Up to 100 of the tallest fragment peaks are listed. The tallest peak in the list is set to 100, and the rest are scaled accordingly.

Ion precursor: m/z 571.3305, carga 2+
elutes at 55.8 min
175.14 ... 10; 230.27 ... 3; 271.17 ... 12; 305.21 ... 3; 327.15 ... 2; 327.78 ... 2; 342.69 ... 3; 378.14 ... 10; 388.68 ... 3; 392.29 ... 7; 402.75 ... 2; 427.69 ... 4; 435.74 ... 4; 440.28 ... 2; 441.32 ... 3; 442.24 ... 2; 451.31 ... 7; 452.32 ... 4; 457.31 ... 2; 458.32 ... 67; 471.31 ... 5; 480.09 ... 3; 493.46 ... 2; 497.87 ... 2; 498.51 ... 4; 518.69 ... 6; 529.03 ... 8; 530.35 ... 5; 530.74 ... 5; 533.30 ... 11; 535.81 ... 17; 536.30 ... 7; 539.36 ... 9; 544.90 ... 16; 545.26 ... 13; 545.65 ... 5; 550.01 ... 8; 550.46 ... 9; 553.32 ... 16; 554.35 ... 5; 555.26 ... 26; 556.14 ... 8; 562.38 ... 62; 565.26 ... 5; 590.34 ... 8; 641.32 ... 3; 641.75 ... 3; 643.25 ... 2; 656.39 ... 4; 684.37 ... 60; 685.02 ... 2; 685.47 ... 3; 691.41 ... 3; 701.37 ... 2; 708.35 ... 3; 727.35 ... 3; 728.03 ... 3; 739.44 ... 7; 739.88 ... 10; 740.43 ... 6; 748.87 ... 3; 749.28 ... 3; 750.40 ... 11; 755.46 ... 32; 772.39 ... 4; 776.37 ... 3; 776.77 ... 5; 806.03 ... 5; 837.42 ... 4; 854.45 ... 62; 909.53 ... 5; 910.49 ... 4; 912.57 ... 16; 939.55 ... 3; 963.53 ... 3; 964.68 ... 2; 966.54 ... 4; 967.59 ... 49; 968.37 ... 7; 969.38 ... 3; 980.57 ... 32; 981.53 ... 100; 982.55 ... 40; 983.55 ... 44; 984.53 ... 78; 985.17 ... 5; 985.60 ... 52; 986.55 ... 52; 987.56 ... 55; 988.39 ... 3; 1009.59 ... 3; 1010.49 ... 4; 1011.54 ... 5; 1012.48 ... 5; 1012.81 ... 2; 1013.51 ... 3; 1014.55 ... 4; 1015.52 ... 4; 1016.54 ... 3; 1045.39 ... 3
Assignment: (tmtpro)-SYEAVIR
Estimated probability: 99%
Mods: a TMTpro tag on the N-terminus
Calculated mass: 1140.6464 Da
Precursor error: +0.1 ppm
Explained intensity: 33%
Backbone bonds with an ion: 6 of 6
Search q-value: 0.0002
Protein: 2-isopropylmalate synthase (leuA, A0ABY3WQZ7)
Position in protein: 405-411
Protein's organism: Streptomyces formicae
Order not fixed by the main ion series: none
Explained peaks: y(4) at 458.32, b(5) at 854.45, precursor-18^2 at 562.38, b(3) at 684.37, b(6) at 967.59, b(4) at 755.46, b(2) at 555.26, y(2)-17 at 271.17, y(6) at 750.40, y(1) at 175.14, b(2) isotope at 556.14, b(1) at 392.29, a(3) at 656.39, y(4)-17 at 441.32

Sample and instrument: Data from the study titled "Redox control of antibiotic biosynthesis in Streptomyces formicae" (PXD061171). Species of origin: Streptomyces formicae. Conditions of this sample: material: whole-cell biomass; medium: SFM agar; time: 5 days growth. The proteins were cleaved with trypsin. Tandem mass spectra were obtained on Orbitrap Eclipse by means of CID fragmentation. Expect fragment mass errors of up to 0.5 m/z.